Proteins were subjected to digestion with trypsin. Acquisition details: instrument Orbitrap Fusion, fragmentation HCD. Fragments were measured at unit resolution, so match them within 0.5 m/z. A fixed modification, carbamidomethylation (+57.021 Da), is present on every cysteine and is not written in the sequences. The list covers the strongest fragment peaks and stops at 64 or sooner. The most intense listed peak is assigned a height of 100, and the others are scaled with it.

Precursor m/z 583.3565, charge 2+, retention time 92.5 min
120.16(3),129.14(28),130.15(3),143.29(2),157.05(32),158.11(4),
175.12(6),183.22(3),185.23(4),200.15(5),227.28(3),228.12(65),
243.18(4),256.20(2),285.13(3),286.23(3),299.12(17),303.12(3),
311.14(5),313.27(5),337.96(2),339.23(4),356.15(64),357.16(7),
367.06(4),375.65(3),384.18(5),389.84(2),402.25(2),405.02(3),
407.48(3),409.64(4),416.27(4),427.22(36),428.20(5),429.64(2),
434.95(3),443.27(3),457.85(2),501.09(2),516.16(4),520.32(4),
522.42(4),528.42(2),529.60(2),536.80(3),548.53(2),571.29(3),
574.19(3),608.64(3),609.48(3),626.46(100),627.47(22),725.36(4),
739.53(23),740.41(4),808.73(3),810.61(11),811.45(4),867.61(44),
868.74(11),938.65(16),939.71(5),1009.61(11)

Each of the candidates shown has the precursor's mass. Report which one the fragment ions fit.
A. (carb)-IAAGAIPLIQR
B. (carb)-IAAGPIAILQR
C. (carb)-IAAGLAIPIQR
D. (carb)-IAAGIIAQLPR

The peptide is (carb)-IAAGAIPLIQR (A).

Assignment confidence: very likely
Fragment annotation:
ion	m/z
a1	129.14
b1	157.05
y1	175.12
a2	200.15
b2	228.12
y2-H2O	285.13
y2-NH3	286.23
b3	299.12
y2	303.12
b4	356.15
b4 M+1	357.16
y3	416.27
b5	427.22
b5 M+1	428.20
y5	626.46
y5 M+1	627.47
y6	739.53
y6 M+1	740.41
y7	810.61
y7 M+1	811.45
y8	867.61
y8 M+1	868.74
y9	938.65
y9 M+1	939.71
y10	1009.61